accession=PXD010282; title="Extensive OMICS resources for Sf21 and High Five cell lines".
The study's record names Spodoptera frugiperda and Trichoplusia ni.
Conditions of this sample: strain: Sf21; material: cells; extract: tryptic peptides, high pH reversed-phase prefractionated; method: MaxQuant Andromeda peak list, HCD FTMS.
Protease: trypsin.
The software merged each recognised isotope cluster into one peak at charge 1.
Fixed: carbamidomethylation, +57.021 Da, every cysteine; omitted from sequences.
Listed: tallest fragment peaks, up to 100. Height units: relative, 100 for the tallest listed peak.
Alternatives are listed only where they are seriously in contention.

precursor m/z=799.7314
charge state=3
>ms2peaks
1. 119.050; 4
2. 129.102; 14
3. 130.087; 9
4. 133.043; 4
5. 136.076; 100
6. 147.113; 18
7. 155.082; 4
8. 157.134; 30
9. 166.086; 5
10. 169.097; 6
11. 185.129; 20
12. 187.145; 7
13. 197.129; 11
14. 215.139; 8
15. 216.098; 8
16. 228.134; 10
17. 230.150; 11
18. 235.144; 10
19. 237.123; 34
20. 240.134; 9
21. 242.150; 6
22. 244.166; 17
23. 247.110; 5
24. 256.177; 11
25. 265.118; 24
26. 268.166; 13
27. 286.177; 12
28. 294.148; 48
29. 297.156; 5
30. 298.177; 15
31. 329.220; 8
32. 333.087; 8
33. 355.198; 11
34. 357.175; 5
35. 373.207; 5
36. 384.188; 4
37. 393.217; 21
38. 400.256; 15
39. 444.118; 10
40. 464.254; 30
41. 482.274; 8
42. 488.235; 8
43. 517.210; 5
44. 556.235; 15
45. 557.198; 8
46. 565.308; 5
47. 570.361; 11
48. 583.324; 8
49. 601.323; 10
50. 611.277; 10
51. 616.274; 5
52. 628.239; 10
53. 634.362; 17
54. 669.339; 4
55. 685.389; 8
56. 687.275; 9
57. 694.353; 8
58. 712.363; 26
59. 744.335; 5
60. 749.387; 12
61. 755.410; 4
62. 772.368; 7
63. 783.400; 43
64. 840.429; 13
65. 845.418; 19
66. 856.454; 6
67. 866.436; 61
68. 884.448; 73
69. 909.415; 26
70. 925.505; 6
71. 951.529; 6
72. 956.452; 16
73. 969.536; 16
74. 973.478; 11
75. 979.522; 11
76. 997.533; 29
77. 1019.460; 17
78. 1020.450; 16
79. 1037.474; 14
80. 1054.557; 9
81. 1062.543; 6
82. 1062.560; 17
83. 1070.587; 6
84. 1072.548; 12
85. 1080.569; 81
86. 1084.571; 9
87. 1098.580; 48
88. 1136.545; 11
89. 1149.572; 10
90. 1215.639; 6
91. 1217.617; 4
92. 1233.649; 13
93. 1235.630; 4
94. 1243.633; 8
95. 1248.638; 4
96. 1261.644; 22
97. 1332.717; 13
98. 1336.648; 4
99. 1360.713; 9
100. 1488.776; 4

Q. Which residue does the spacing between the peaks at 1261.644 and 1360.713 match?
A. The spacing of 99.069 matches valine (V), whose residue mass is 99.068.

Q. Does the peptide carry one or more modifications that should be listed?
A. Yes. To report: oxidation on M20.

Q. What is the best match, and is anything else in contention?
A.
  RVPETEATITYVQCDGLAVM(ox)K, probability 99%

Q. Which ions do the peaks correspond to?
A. {"y1-18": 129.102, "y1-17": 130.087, "immonium C(cam)": 133.043, "immonium Y": 136.076, "y1": 147.113, "internal-LA-28": 157.134, "internal-LA": 185.129, "internal-TI-28": 187.145, "internal-VP": 197.129, "internal-TI": 215.139, "internal-VQ": 228.134, "y2-64": 230.150, "internal-TY-28": 237.123, "internal-GLA": 242.150, "internal-VM(ox)": 247.110, "b2": 256.177, "internal-TY": 265.118, "internal-ATI-18": 268.166, "internal-ATI": 286.177, "y2": 294.148, "y3-64": 329.220, "internal-CDG": 333.087, "internal-DGLA": 357.175, "y3": 393.217, "y4-64": 400.256, "y4": 464.254, "b4": 482.274, "b5-18": 565.308, "y6-64": 570.361, "b5": 583.324, "y6": 634.362, "y7-64": 685.389, "b6-18": 694.353, "b6": 712.363, "y7": 749.387, "a7": 755.410, "b7": 783.400, "y8-64": 845.418, "a8": 856.454, "b8-18": 866.436, "b8": 884.448, "y8": 909.415, "a9": 969.536, "y9-64": 973.478, "b9-18": 979.522, "b9": 997.533, "y9-18": 1019.460, "y9-17": 1020.450, "y9": 1037.474, "a10": 1070.587, "y10-64": 1072.548, "b10-18": 1080.569, "b10": 1098.580, "y10": 1136.545, "a11": 1233.649, "b11-18": 1243.633, "b11": 1261.644, "a12": 1332.717, "b12": 1360.713, "b13": 1488.776}

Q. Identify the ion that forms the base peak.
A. m/z 136.076 is immonium Y: the immonium ion of tyrosine.

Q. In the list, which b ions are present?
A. b2, b4, b5, b6, b7, b8, b9, b10, b11, b12 and b13.

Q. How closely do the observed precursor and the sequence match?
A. Using the theoretical m/z of 799.7311, one obtains an error of +0.3 ppm.

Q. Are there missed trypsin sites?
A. The count is 1, after R1.